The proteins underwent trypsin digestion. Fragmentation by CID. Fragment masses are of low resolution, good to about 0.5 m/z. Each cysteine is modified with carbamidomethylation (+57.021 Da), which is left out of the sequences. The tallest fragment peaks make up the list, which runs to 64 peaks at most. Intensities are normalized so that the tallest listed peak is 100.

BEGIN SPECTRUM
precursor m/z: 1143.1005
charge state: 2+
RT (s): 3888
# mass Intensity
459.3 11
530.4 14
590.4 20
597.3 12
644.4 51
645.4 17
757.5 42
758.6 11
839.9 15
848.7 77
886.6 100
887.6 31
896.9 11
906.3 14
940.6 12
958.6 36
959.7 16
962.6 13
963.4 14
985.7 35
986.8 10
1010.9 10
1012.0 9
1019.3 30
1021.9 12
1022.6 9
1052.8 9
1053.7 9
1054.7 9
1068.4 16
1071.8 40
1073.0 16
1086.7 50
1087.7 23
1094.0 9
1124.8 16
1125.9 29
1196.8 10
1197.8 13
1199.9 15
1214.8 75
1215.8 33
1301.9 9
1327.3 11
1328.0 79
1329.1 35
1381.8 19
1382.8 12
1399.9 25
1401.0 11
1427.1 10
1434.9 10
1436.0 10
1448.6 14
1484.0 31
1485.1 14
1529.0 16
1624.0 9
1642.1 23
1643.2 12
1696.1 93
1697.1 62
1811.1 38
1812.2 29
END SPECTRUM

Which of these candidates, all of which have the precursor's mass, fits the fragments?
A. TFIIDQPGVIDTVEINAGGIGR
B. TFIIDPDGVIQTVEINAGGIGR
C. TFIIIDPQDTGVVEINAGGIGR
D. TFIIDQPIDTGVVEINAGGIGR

Answer: B

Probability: 99%
Assigned peaks: 459.3 (y5), 530.4 (y6), 644.4 (y7), 757.5 (y8), 886.6 (y9), 985.7 (y10), 1086.7 (y11), 1214.8 (y12), 1328.0 (y13), 1484.0 (y15), 1696.1 (y17), 848.7 (y17²⁺), 1811.1 (y18), 906.3 (y18²⁺), 962.6 (y19²⁺), 1019.3 (y20²⁺), 590.4 (b5), 958.6 (b9), 1071.8 (b10), 1199.9 (b11), 1399.9 (b13), 1529.0 (b14), 1642.1 (b15), 1196.8 (y12-H2O), 1197.8 (y12-NH3), 940.6 (b9-H2O), 1053.7 (b10-H2O), 1381.8 (b13-H2O), 1624.0 (b15-H2O), 645.4 (y7 iso1), 758.6 (y8 iso1), 887.6 (y9 iso1), 959.7 (b9 iso1), 986.8 (y10 iso1), 1087.7 (y11 iso1), 1215.8 (y12 iso1), 1329.1 (y13 iso1), 1401.0 (b13 iso1), 1485.1 (y15 iso1), 1643.2 (b15 iso1), 1697.1 (y17 iso1), 1812.2 (y18 iso1)